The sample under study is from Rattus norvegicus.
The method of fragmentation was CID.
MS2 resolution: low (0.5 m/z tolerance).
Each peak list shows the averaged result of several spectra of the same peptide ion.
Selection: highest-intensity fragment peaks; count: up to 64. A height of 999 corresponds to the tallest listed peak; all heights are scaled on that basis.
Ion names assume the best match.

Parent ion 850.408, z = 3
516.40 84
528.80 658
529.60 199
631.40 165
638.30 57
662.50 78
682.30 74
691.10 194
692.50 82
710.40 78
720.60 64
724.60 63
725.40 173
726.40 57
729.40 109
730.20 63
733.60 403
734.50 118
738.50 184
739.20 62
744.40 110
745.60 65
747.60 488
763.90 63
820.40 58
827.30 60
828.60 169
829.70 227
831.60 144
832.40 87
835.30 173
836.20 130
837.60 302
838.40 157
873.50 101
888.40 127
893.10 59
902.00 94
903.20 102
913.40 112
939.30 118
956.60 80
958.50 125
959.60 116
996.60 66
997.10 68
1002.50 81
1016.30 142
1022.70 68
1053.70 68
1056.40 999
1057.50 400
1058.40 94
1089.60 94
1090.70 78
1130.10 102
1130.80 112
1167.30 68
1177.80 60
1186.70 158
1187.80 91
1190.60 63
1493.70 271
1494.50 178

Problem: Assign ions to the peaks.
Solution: 638.30 (y5); 725.40 (y6); 888.40 (y7); 1056.40 (y9); 528.80 (y9²⁺); 939.30 (y16²⁺); 996.60 (y17²⁺); 1167.30 (y20²⁺); 691.10 (b12²⁺); 1493.70 (b13); 747.60 (b13²⁺); 831.60 (b15²⁺); 913.40 (b16²⁺); 956.60 (b17²⁺); 738.50 (b13-H2O²⁺); 726.40 (y6 isotope); 1057.50 (y9 isotope); 1494.50 (b13 isotope)

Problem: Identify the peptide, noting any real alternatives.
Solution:
* SEDILDYGPFKDIPAYSQDTFK (0.99)

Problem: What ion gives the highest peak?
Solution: The peak at m/z 1056.40 belongs to y9, i.e. the last 9 residues (PAYSQDTFK), charge 1+.

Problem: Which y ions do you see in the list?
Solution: y5, y6, y7, y9, y16, y17 and y20.

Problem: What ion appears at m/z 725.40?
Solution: m/z 725.40 is labelled y6, which refers to the last 6 residues (SQDTFK), charge 1+.

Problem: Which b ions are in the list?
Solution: b12, b13, b15, b16 and b17.